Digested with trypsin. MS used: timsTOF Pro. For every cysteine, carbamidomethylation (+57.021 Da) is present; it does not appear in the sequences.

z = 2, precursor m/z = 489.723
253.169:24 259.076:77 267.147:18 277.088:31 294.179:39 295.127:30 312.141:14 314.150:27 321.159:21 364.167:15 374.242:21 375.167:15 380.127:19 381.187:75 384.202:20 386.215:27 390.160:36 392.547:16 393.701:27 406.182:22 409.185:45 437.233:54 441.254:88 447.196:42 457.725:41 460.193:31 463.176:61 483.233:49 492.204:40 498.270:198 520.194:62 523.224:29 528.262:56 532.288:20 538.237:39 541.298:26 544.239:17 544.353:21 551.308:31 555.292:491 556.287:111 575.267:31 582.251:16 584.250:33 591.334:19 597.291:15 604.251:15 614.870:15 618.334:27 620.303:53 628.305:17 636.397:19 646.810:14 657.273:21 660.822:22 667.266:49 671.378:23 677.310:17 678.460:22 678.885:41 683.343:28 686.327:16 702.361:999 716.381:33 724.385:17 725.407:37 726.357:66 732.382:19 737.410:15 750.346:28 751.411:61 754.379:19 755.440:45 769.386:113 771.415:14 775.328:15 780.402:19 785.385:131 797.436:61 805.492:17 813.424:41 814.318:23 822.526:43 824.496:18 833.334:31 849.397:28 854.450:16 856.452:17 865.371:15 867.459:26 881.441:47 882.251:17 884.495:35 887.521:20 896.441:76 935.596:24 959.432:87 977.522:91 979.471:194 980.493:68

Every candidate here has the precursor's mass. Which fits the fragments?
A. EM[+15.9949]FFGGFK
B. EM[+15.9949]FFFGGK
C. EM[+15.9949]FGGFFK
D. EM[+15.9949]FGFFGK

C. The b and y ion matches total 5 for A, 4 for B, 7 for C and 5 for D.

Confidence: very high
Fragment annotation: 259.076 = b2-H2O; 277.088 = b2; 294.179 = y2; 409.185 = internal FGGF; 441.254 = y3; 457.725 = p-CH4SO++; 498.270 = y4; 520.194 = b5-H2O; 555.292 = y5; 702.361 = y6; 814.318 = b7-H2O; 849.397 = y7